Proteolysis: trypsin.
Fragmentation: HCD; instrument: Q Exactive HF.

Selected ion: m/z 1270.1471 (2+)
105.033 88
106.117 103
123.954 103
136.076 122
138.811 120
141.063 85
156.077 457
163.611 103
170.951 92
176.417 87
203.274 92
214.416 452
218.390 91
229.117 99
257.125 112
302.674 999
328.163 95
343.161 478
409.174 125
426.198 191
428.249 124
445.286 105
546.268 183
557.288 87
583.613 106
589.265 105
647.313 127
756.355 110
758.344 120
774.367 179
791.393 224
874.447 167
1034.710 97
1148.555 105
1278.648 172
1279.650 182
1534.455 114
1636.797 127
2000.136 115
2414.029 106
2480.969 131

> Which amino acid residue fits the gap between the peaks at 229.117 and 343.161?
The residue mass of asparagine (N) is 114.043, which matches the gap of 114.044.

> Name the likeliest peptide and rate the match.
IDNLTYAIDEIGFSIVQTFAATH, probability 99%

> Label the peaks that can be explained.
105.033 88 n/a
106.117 103 n/a
123.954 103 n/a
136.076 122 immonium Y
138.811 120 n/a
141.063 85 n/a
156.077 457 y1
163.611 103 n/a
170.951 92 n/a
176.417 87 n/a
203.274 92 n/a
214.416 452 n/a
218.390 91 n/a
229.117 99 b2
257.125 112 y2
302.674 999 n/a
328.163 95 y3
343.161 478 b3
409.174 125 n/a
426.198 191 n/a
428.249 124 internal SIVQ
445.286 105 n/a
546.268 183 y5
557.288 87 b5
583.613 106 n/a
589.265 105 n/a
647.313 127 y6
756.355 110 n/a
758.344 120 y7-NH3
774.367 179 b7-NH3
791.393 224 b7
874.447 167 y8
1034.710 97 n/a
1148.555 105 b10
1278.648 172 y12
1279.650 182 y12 iso1
1534.455 114 n/a
1636.797 127 n/a
2000.136 115 n/a
2414.029 106 n/a
2480.969 131 n/a

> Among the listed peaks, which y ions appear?
y1, y2, y3, y5, y6, y8 and y12.

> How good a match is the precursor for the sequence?
Against the calculated m/z of 1270.1394, the error is +6.1 ppm.